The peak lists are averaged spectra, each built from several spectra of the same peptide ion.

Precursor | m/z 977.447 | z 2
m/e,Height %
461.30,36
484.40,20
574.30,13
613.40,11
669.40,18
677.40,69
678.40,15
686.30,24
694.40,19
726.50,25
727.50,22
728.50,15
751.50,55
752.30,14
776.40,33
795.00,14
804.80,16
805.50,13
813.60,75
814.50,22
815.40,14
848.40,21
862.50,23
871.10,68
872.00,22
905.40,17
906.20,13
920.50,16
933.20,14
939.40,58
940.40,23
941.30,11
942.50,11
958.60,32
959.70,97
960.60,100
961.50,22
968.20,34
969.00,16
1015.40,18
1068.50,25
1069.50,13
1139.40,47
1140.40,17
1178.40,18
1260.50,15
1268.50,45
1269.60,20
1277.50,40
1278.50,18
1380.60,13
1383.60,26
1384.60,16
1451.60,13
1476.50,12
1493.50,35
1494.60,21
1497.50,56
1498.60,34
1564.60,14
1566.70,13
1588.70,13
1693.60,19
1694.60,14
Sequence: NVDKNDEAEYVCIAENK (99%)
Formula: C81H128N22O32S | Monoisotopic mass: 1952.8786 Da | Intensity explained: 59% | Bonds covered: 15 of 16 | Organism: Rattus norvegicus | Order not shown by the fragments: N16-K17
Ions assigned:
461.30	y4
574.30	y5
669.40	b6-NH3
677.40	y6
678.40	y6 M+1
686.30	b6
776.40	y7
813.60	y14²⁺
871.10	y15²⁺
920.50	y16²⁺
939.40	y8
940.40	y8 M+1
968.20	precursor-H2O²⁺
1015.40	b9
1068.50	y9
1069.50	y9 M+1
1139.40	y10
1140.40	y10 M+1
1178.40	b10
1260.50	b11-NH3
1268.50	y11
1269.60	y11 M+1
1277.50	b11
1278.50	b11 M+1
1380.60	b12
1383.60	y12
1384.60	y12 M+1
1476.50	b13-NH3
1493.50	b13
1494.60	b13 M+1
1497.50	y13
1498.60	y13 M+1
1564.60	b14
1693.60	b15
1694.60	b15 M+1

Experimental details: This one is from Rattus norvegicus. Peptide fragmentation: CID. The fragment scans are low resolution (about ±0.5 m/z).